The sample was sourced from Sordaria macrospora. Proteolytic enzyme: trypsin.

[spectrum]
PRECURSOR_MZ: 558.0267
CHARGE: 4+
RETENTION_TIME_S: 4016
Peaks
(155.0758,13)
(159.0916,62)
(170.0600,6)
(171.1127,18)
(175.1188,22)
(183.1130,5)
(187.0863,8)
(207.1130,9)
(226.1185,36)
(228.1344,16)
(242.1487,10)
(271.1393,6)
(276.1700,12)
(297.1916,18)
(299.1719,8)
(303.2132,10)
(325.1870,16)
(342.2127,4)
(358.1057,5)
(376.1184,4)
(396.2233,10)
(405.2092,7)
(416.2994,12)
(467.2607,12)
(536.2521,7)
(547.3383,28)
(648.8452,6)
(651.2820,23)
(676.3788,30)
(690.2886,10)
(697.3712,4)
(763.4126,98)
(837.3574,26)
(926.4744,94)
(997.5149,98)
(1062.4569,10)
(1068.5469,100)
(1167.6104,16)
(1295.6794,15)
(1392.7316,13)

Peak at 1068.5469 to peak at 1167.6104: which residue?
Between the peaks lies a gap of 99.0635, matching valine (V), for which the residue mass is 99.0684.

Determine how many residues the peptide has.
It contains 19 residues.

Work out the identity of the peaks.
159.0916 [W immonium], 171.1127 [internal-AV], 175.1188 [y1], 226.1185 [internal-PGA], 228.1344 [internal-GAV], 242.1487 [internal-AVA], 276.1700 [b2], 299.1719 [internal-GAVA], 303.2132 [y2], 325.1870 [internal-PGAV], 358.1057 [internal-EMD-H2O], 376.1184 [internal-EMD], 396.2233 [internal-PGAVA], 405.2092 [b3], 416.2994 [y3], 467.2607 [internal-PGAVAA], 536.2521 [b4], 547.3383 [y4], 651.2820 [b5], 676.3788 [y5], 763.4126 [y6], 837.3574 [b6], 926.4744 [y7], 997.5149 [y8], 1062.4569 [b9], 1068.5469 [y9], 1167.6104 [y10], 1295.6794 [y12], 1392.7316 [y13]

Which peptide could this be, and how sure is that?
1. FKEMDWPGAVAAYSEMIKR - almost certain, 99%

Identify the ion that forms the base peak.
Peak at m/z 1068.5469, assigned y9: the last 9 residues (AAYSEMIKR), charge 1+.

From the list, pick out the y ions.
y1, y2, y3, y4, y5, y6, y7, y8, y9, y10, y12 and y13.

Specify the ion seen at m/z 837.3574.
The identity of the m/z 837.3574 peak is b6: the first 6 residues (FKEMDW), charge 1+.